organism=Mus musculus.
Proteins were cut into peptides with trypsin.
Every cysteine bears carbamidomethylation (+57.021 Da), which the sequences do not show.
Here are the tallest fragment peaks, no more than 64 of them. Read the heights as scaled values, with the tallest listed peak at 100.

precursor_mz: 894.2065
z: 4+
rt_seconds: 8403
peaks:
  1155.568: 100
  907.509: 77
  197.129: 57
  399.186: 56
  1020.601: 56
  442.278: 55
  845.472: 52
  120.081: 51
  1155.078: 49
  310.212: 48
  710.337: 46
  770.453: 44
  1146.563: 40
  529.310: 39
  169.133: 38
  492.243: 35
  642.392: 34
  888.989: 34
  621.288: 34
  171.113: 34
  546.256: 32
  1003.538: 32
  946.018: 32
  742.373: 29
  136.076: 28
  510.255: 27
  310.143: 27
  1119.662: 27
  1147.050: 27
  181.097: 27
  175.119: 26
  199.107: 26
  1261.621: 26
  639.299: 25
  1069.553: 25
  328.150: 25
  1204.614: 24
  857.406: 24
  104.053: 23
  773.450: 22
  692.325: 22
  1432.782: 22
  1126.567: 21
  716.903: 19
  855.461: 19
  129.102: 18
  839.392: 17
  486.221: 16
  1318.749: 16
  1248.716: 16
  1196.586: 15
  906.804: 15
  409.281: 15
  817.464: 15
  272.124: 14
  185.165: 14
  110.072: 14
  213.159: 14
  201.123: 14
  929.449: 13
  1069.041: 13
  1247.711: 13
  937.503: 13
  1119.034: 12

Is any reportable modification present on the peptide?
Yes, cyclisation to pyroglutamate on the N-terminus.

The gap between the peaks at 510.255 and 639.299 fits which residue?
The spacing of 129.044 matches glutamate (E), whose residue mass is 129.043.

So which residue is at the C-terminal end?
R = arginine.

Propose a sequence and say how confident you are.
{"[Gln->pyro-Glu]-QLSPTEAFPVLVGDMDNSGSLNAQVIHQLSPGLR": "99%"}

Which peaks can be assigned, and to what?
| m/z | ion |
|---|---|
| 104.053 | Imm-M |
| 110.072 | Imm-H |
| 120.081 | Imm-F |
| 171.113 | int(GL) |
| 175.119 | y1 |
| 181.097 | int(PT-H2O) |
| 185.165 | int(VL-CO) |
| 197.129 | a2 |
| 199.107 | int(PT) |
| 201.123 | int(LS) |
| 213.159 | int(VL) |
| 272.124 | int(VGD) |
| 310.143 | int(PTE-H2O) |
| 310.212 | int(PVL) |
| 328.150 | int(PTE) |
| 399.186 | int(PTEA) |
| 409.281 | int(PVLV) |
| 442.278 | y4 |
| 492.243 | b5-H2O |
| 510.255 | b5 |
| 529.310 | y5 |
| 546.256 | int(PTEAF) |
| 621.288 | b6-H2O |
| 639.299 | b6 |
| 642.392 | y6 |
| 692.325 | b7-H2O |
| 710.337 | b7 |
| 716.903 | y13 2+ |
| 770.453 | y7 |
| 773.450 | y14 2+ |
| 839.392 | b8-H2O |
| 845.472 | y16 2+ |
| 857.406 | b8 |
| 888.989 | y17 2+ |
| 907.509 | y8 |
| 937.503 | y18-NH3 2+ |
| 946.018 | y18 2+ |
| 1003.538 | y19 2+ |
| 1020.601 | y9 |
| 1069.041 | y20 2+ |
| 1119.662 | y10 |
| 1126.567 | y21 2+ |
| 1146.563 | y22-NH3 2+ |
| 1155.078 | y22 2+ |
| 1204.614 | y23 2+ |
| 1247.711 | y11 |
| 1248.716 | y11 13C |
| 1318.749 | y12 |
| 1432.782 | y13 |

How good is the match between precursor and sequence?
Computed m/z 894.2056, giving +1.0 ppm error.

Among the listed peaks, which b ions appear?
b5, b6, b7 and b8.

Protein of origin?
Mitochondrial import receptor subunit TOM40 homolog (Tomm40, Q9QYA2), residues 140 to 173.

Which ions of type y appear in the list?
y1, y4, y5, y6, y7, y8, y9, y10, y11, y12, y13, y14, y16, y17, y18, y19, y20, y21, y22 and y23.